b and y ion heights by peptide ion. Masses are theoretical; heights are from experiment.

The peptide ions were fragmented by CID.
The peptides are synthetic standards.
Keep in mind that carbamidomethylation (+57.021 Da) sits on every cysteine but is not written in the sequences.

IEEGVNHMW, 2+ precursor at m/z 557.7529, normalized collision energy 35
205.097 10 y1
243.134 46 b2
294.123 1 y4^2+
336.138 5 y2
343.658 1 y5^2+
372.168 11 y6^2+
372.177 11 b3
390.188 1 b7^2+
429.198 3 b4
436.690 4 y7^2+
455.708 3 b8^2+
473.197 6 y3
501.211 5 y8^2+
528.266 11 b5
587.240 32 y4
642.309 2 b6
686.308 7 y5
743.329 36 y6
779.368 8 b7
872.372 100 y7
910.409 28 b8
1001.415 10 y8

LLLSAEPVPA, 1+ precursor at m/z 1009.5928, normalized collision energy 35
286.176 1 y3
340.259 1 b3
383.229 12 y4
427.292 1 b4
498.329 2 b5
512.271 4 y5
583.309 1 y6
627.371 22 b6
670.341 2 y7
724.424 4 b7
783.425 4 y8
823.492 100 b8
896.509 1 y9
920.545 4 b9

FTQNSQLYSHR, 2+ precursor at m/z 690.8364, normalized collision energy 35
249.123 5 b2
312.178 19 y2
338.182 3 y5^2+
377.182 3 b3
399.210 86 y3
402.212 1 y6^2+
491.225 9 b4
502.749 5 y8^2+
562.273 100 y4
566.778 54 y9^2+
578.257 10 b5
617.302 50 y10^2+
675.357 64 y5
706.315 6 b6
803.416 52 y6
819.400 12 b7
890.448 56 y7
982.463 13 b8
1004.491 78 y8
1069.495 3 b9
1132.549 23 y9
1206.554 15 b10
1233.597 1 y10

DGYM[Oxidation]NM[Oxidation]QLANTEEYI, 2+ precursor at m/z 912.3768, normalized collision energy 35
295.165 15 y2
336.119 2 b3
424.208 6 y3
483.154 9 b4
553.250 7 y4
597.197 6 b5
654.298 20 y5
744.233 12 b6
768.341 52 y6
839.378 58 y7
872.291 30 b7
952.462 28 y8
985.375 67 b8
1056.412 100 b9
1080.521 9 y9
1170.455 40 b10
1227.556 4 y10
1271.503 20 b11
1341.599 9 y11
1400.546 20 b12
1488.635 3 y12
1529.588 45 b13
1692.652 1 b14

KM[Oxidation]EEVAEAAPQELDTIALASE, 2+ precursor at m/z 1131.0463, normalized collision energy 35
405.180 1 b3
419.214 1 y4
490.251 4 y5
534.223 1 b4
600.782 1 b11^2+
603.335 1 y6
633.291 6 b5
665.303 1 b12^2+
704.328 9 b6
704.383 9 y7
779.359 4 b14^2+
819.409 2 y8
829.883 1 b15^2+
833.371 12 b7
886.425 7 b16^2+
904.408 29 b8
921.943 7 b17^2+
932.494 1 y9
975.445 100 b9
978.485 17 b18^2+
1014.004 18 b19^2+
1057.520 8 b20^2+
1061.536 1 y10
1072.498 2 b10
1189.595 1 y11
1200.557 4 b11
1286.647 76 y12
1329.599 5 b12
1357.685 19 y13
1428.722 5 y14
1442.683 9 b13
1557.710 8 b14
1557.764 8 y15
1628.801 3 y16
1658.758 3 b15
1727.870 1 y17
1771.842 16 b16
1842.879 6 b17
1856.912 1 y18
1955.963 1 b18
1985.955 1 y19

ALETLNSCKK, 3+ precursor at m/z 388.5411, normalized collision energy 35
138.108 1 y2^2+
147.113 1 y1
185.128 9 b2
218.123 1 y3^2+
261.639 3 y4^2+
275.208 1 y2
314.171 1 b3
318.660 1 y5^2+
375.202 3 y6^2+
415.219 1 b4
425.726 8 y7^2+
435.238 1 y3
490.247 100 y8^2+
509.255 1 b9^2+
522.270 2 y4
528.303 1 b5
546.790 5 y9^2+
636.313 1 y5
642.346 1 b6
729.378 1 b7
749.397 1 y6

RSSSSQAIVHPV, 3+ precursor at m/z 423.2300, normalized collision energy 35
118.086 1 y1
166.090 1 b3^2+
215.139 10 y2
226.137 2 y4^2+
244.140 4 b2
253.122 1 b5^2+
282.679 21 y5^2+
317.151 19 b6^2+
318.197 19 y6^2+
331.172 10 b3
352.198 13 y3
352.670 69 b7^2+
382.227 14 y7^2+
409.212 60 b8^2+
418.204 4 b4
451.266 100 y4
458.746 9 b9^2+
469.259 1 y9^2+
505.237 23 b5
527.275 31 b10^2+
556.291 2 y11^2+
564.350 54 y5
575.802 10 b11^2+
633.295 28 b6
635.388 63 y6
704.332 35 b7
763.446 1 y7
817.416 1 b8
916.485 1 b9

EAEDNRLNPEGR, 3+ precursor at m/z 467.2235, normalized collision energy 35
175.119 1 y1
201.087 2 b2
229.622 43 y4^2+
232.140 5 y2
286.643 8 y5^2+
330.130 1 b3
343.185 6 y6^2+
358.154 1 b6^2+
361.183 4 y3
414.696 1 b7^2+
421.236 16 y7^2+
445.157 10 b4
458.236 100 y4
471.717 1 b8^2+
478.257 16 y8^2+
535.771 23 y9^2+
559.199 1 b5
572.279 21 y5
600.292 15 y10^2+
613.276 7 b11^2+
635.810 2 y11^2+
685.363 3 y6
715.301 1 b6
828.385 1 b7
841.464 1 y7
942.428 1 b8

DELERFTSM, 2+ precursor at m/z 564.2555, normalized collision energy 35
237.090 51 y2
245.077 35 b2
321.157 1 y5^2+
322.156 1 b5^2+
338.138 9 y3
358.161 14 b3
385.679 1 y6^2+
395.690 1 b6^2+
442.221 26 y7^2+
446.214 6 b7^2+
485.206 15 y4
487.203 14 b4
489.730 19 b8^2+
506.742 1 y8^2+
641.308 30 y5
643.305 21 b5
770.350 41 y6
790.373 25 b6
883.434 44 y7
891.421 100 b7
978.453 47 b8
1012.477 1 y8

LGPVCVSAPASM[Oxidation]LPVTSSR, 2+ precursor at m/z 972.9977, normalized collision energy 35
349.183 2 y3
367.234 1 b4
450.231 4 y4
497.255 2 y9^2+
527.265 3 b5
549.299 1 y5
581.300 2 y11^2+
626.333 9 b6
646.352 25 y6
660.335 1 y13^2+
709.869 1 y14^2+
713.365 5 b7
759.436 7 y7
784.402 24 b8
789.884 1 y15^2+
839.419 1 y16^2+
881.455 1 b9
887.945 12 y17^2+
906.471 3 y8
916.456 2 y18^2+
952.492 4 b10
993.503 7 y9
1039.524 1 b11
1064.541 2 y10
1161.593 100 y11
1186.559 3 b12
1232.630 20 y12
1299.644 13 b13
1319.662 37 y13
1396.696 1 b14
1418.731 10 y14
1495.765 5 b15
1578.761 8 y15
1596.812 2 b16
1677.830 1 y16
1683.844 1 b17
1770.876 1 b18
1774.883 1 y17